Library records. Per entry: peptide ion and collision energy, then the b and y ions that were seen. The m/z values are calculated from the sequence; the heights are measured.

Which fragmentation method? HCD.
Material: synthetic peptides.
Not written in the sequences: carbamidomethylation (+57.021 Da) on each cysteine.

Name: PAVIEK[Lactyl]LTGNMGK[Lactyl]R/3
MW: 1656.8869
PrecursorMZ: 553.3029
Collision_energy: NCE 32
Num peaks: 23
169.0972 54 b2
175.1190 100 y1
268.1656 35 b3
282.1521 1 y4 2+
339.1736 11 y5 2+
355.7078 35 b6 2+
375.2350 4 y2
381.2496 13 b4
412.2498 3 b7 2+
418.2082 10 y7 2+
432.2565 47 y3
462.7737 4 b8 2+
510.2922 51 b5
563.2970 33 y4
677.3399 24 y5
710.4083 42 b6
734.3614 64 y6
742.3949 1 b13 2+
745.4058 2 y12 2+
823.4924 5 b7
835.4091 67 y7
924.5400 1 b8
1095.6045 2 b10

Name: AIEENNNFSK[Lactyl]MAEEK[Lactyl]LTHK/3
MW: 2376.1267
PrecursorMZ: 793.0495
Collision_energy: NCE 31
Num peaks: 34
147.1128 27 y1
185.1284 100 b2
284.1717 19 y2
314.1711 19 b3
349.7134 1 y5 2+
385.2194 23 y3
443.2137 6 b4
478.7560 3 y7 2+
498.3035 17 y4
557.2566 2 b5
579.7948 9 y9 2+
610.2831 4 b10 2+
679.8528 13 y10 2+
698.4196 11 y5
723.3689 8 y11 2+
796.9031 15 y12 2+
827.4622 27 y6
853.9246 4 y13 2+
910.9460 18 y14 2+
932.4108 5 b8
956.5048 35 y7
967.9675 10 y15 2+
1019.4429 5 b9
1027.5419 47 y8
1032.4888 13 y16 2+
1097.0100 10 y17 2+
1116.0178 2 b18 2+
1158.5823 32 y9
1219.5590 3 b10
1358.6985 9 y10
1445.7305 9 y11
1592.7988 8 y12
1706.8418 2 y13
1820.8848 2 y14

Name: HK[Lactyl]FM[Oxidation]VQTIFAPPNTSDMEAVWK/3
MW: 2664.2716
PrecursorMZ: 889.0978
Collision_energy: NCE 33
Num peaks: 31
147.1128 15 y1
316.6467 6 b4 2+
333.1921 29 y2
338.1823 19 b2
366.1809 5 b5 2+
430.2102 9 b6 2+
432.2605 4 y3
480.7340 36 b7 2+
485.2507 9 b3
503.2976 8 y4
537.2761 4 b8 2+
632.2861 23 b4
632.3402 6 y5
639.2952 11 y11 2+
646.3288 2 b10 2+
687.8215 100 y12 2+
731.3545 29 b5
763.3807 10 y6
859.4131 25 b6
878.4077 5 y7
960.4608 34 b7
965.4397 7 y8
1066.4874 9 y9
1073.5448 28 b8
1180.5303 8 y10
1220.6133 10 b9
1277.5830 28 y11
1291.6504 14 b10
1374.6359 69 y12
1445.6730 7 y13
1592.7413 4 y14

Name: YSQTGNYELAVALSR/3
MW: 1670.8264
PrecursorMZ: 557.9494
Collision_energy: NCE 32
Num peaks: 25
175.1190 49 y1
251.1026 8 b2
262.1510 16 y2
308.6925 1 y6 2+
375.2350 29 y3
379.1612 6 b3
446.2722 94 y4
480.2089 7 b4
511.2875 1 y9 2+
537.2303 3 b5
545.3406 100 y5
568.3090 11 y10 2+
616.3777 75 y6
647.3435 2 y12 2+
651.2733 12 b6
711.3728 1 y13 2+
729.4617 41 y7
814.3366 14 b7
943.3792 22 b8
1056.4633 3 b9
1127.5004 3 b10
1135.6106 1 y10
1192.6321 3 y11
1293.6797 1 y12
1297.6060 2 b12

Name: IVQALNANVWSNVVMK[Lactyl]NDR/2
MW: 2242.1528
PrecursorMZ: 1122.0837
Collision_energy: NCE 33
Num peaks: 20
175.1190 38 y1
213.1598 23 b2
290.1459 9 y2
341.2183 57 b3
404.1888 18 y3
412.2554 64 b4
525.3395 11 b5
604.3049 30 y4
710.4196 15 b7
735.3454 46 y5
834.4138 35 y6
923.5309 10 b9
933.4822 15 y7
1047.5251 30 y8
1134.5571 65 y9
1320.6365 100 y10
1419.7050 32 y11
1533.7478 55 y12
1604.7849 31 y13
1718.8279 39 y14

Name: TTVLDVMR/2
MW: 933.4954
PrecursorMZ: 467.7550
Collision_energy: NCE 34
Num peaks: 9
175.1190 23 y1
203.1026 27 b2
302.1711 3 b3
306.1594 6 y2
405.2278 49 y3
520.2548 56 y4
633.3389 100 y5
732.4073 96 y6
833.4550 12 y7

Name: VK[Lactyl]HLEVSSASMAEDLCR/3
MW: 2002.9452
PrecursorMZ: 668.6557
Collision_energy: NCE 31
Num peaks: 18
175.1190 100 y1
300.1918 16 b2
340.1923 14 b5 2+
389.7265 12 b6 2+
433.2425 21 b7 2+
437.2507 23 b3
476.7585 21 b8 2+
512.2771 15 b9 2+
550.3348 11 b4
555.7931 3 b10 2+
656.8319 1 b12 2+
679.3774 71 b5
778.4457 71 b6
865.4778 20 b7
952.5098 7 b8
1023.5469 11 b9
1110.5790 26 b10
1139.4819 2 y10

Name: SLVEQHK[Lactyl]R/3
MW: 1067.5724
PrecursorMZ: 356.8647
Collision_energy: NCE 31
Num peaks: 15
175.1190 14 y1
201.1234 30 b2
256.6506 4 y3 2+
300.1918 1 b3
320.6799 20 y4 2+
347.6796 2 b6 2+
375.2350 9 y2
385.2012 21 y5 2+
434.7354 100 y6 2+
491.2774 7 y7 2+
512.2939 20 y3
557.2930 1 b5
640.3525 32 y4
694.3519 1 b6
769.3951 25 y5

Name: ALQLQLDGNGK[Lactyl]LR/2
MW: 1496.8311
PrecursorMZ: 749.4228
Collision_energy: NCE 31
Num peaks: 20
175.1190 95 y1
185.1284 33 b2
288.2030 14 y2
313.1870 100 b3
416.2196 4 y7 2+
426.2711 20 b4
488.3191 6 y3
545.3406 5 y4
554.3297 5 b5
657.3622 5 y11 2+
659.3835 2 y5
667.4138 6 b6
716.4050 47 y6
782.4407 1 b7
831.4319 41 y7
944.5160 57 y8
1072.5746 64 y9
1185.6586 29 y10
1313.7172 3 y11
1323.7267 1 b12

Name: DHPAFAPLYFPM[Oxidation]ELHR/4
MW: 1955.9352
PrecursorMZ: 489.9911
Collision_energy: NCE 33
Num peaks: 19
175.1190 39 y1
211.0951 6 b4 2+
253.0931 59 b2
312.1779 15 y2
350.1459 10 b3
351.1736 5 y5 2+
399.7000 100 y6 2+
421.1830 34 b4
425.2619 15 y3
440.2253 5 y10 3+
473.2342 25 y7 2+
554.3045 23 y4
568.2514 51 b5
611.3079 8 y9 2+
639.2885 75 b6
701.3399 8 y5
798.3927 72 y6
945.4611 13 y7
1108.5244 7 y8

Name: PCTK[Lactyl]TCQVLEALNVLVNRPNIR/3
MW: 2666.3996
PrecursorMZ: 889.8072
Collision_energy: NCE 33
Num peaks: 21
175.1190 71 y1
288.2030 8 y2
385.2250 6 y6 2+
434.7592 5 y7 2+
491.3012 5 y8 2+
499.2987 41 y4
540.8354 4 y9 2+
597.8569 11 y10 2+
654.3989 16 y11 2+
655.3998 5 y5
689.9175 67 y12 2+
754.4388 47 y13 2+
810.9808 100 y14 2+
860.5151 90 y15 2+
868.5112 7 y7
924.5443 77 y16 2+
981.5952 11 y8
1194.7065 6 y10
1289.5864 8 b10
1378.8278 7 y12
1620.9543 5 y14

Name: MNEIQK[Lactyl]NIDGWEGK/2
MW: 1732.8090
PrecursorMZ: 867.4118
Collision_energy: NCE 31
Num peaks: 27
147.1128 22 y1
204.1343 50 y2
246.0907 65 b2
333.1768 30 y3
375.1333 100 b3
465.7211 1 b7 2+
488.2173 17 b4
519.2562 13 y4
522.2631 1 b8 2+
576.2776 42 y5
579.7766 1 b9 2+
608.2874 6 b10 2+
616.2759 4 b5
623.8068 1 y10 2+
691.3046 39 y6
701.3270 5 b11 2+
804.3887 24 y7
816.3920 3 b6
918.4316 38 y8
930.4349 8 b7
1043.5190 1 b8
1118.5476 27 y9
1158.5459 2 b9
1246.6062 26 y10
1359.6903 16 y11
1488.7329 3 y12
1602.7759 2 y13

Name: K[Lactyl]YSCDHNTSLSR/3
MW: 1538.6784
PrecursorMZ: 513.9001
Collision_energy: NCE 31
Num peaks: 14
175.1190 65 y1
262.1510 23 y2
364.1867 44 b2
375.2350 8 y3
407.7119 100 y7 2+
451.2187 21 b3
462.2671 64 y4
465.2254 14 y8 2+
563.3148 86 y5
677.3577 81 y6
814.4166 77 y7
929.4435 50 y8
977.3782 1 b7
1078.4258 1 b8